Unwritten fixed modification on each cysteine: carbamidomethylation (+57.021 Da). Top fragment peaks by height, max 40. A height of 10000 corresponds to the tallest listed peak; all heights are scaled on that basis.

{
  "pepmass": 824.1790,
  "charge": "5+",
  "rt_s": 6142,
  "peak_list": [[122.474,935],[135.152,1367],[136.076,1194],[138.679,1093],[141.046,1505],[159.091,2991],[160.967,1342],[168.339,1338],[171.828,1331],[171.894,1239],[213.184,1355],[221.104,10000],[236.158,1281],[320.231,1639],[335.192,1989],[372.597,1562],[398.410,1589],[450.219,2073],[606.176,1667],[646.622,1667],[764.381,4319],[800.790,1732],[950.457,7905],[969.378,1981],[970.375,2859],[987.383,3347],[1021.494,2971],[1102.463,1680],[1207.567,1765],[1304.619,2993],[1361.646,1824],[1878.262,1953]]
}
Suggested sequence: HM[Oxidation]NADTDYSIAEAAFNK[Acetyl]GETAMTINGPWAWSNIDTSK at M+1 - toss-up, 40% or HMNADTDYSIAEAAFNK[Acetyl]GETAM[Oxidation]TINGPWAWSNIDTSK at M+1 - long shot, 30% or [Acetyl]-HM[Oxidation]NADTDYSIAEAAFNKGETAMTINGPWAWSNIDTSK at M+1 - long shot, 10% or HM[Oxidation]NADTDYSIAEAAFNK[Acetyl]GETAMTIN[Deamidated]GPWAWSNIDTSK - long shot, 5%
Protein match: Maltose/maltodextrin-binding periplasmic protein (malE, P0AEX9)
Location: 229-265
Organism: Escherichia coli
Ion assignments for the leading candidate: 221.104: b2-CH4SO; 950.457: y8; 764.381: y7; 987.383: b9-CH4SO; 1304.619: y11; 159.091: immonium W; 1021.494: y9; 450.219: y4; 335.192: y3; 1361.646: y12; 1207.567: y10; 136.076: immonium Y

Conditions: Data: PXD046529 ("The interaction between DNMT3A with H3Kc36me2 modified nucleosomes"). The analysed material came from Homo sapiens. The sample: material: recombinant DNMT3A1 (1-427) in complex with H3Kc36me2 nucleosomes; treatment: EDC/sulfo-NHS cross-linking; extract: gel bands above DNMT3A1 1-427, tryptic digest. Enzyme: trypsin. Note that the instrument was Orbitrap Fusion Lumos.